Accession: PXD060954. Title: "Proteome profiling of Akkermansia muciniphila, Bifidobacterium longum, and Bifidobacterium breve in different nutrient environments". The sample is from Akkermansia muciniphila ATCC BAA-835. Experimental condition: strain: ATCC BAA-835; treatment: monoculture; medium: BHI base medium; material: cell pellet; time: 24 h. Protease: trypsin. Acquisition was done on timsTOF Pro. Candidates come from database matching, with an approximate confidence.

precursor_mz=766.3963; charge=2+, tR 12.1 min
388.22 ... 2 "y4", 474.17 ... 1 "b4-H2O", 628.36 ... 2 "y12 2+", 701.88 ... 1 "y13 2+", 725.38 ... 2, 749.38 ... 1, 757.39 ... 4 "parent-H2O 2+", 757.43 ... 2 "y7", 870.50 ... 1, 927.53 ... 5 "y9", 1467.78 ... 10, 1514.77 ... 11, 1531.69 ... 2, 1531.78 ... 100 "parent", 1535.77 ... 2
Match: EM[Oxidation]QSLGLNVRPGSK
Est. probability: 0.90
Modified residues: oxidation on M2
Mass error: -2.9 ppm
Intensity explained: 80%
Taxon: Akkermansia muciniphila
Neutral mass: 1530.778 Da